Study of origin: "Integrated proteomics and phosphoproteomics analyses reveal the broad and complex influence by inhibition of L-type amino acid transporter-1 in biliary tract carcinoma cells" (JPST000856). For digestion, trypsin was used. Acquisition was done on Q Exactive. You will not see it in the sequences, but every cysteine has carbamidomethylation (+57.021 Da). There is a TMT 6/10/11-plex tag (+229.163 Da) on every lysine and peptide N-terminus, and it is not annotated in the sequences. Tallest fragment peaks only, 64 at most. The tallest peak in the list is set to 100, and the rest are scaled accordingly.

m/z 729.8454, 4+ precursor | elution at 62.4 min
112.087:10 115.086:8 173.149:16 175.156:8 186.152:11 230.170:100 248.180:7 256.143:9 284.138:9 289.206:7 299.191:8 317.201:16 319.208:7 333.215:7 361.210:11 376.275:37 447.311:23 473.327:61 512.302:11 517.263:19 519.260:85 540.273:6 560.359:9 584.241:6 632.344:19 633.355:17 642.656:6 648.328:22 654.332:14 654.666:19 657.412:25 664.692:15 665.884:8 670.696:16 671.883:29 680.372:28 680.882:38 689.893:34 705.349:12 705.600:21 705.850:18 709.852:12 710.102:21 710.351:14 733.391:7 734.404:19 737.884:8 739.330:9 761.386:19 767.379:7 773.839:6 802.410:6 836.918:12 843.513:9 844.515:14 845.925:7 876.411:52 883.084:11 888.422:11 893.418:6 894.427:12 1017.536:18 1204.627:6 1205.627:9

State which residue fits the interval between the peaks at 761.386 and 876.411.
With a residue mass of 115.027, aspartate (D) matches the gap of 115.025.

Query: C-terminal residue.
K = lysine.

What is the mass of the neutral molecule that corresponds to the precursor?
Computed: 2915.352 Da. Method: (m/z − 1.00728) × 4.

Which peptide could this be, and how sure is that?
1. SSDLEDNRS(ph)EDSVRPWTCPK [probable]
2. SSDLEDNRSEDS(ph)VRPWTCPK [unlikely]

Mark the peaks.
ion	m/z
y1	376.28
y2	473.33
y3	633.36
y4	734.40
y6	1017.54
y9 2+	680.37
y10 2+	737.88
y11 2+	802.41
b1	317.20
b3	519.26
b4	632.34
b5	761.39
b6	876.41
y12-H3PO4 2+	836.92
b12-H3PO4 2+	773.84
a1	289.21
a5	733.39
parent-H3PO4 4+	705.35
immonium R-NH3	112.09
cleaved tag	230.17
parent-H3PO4 4+ iso1	705.60
parent-H3PO4 4+ iso2	705.85

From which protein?
Signal-induced proliferation-associated 1-like protein 1 (SIPA1L1, O43166), residues 310 to 329.

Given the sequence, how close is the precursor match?
Calculated m/z: 729.8454; error: -0.1 ppm.

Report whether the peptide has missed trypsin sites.
1; cleavage was missed after R8.

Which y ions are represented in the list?
y1, y2, y3, y4, y6, y9, y10 and y11.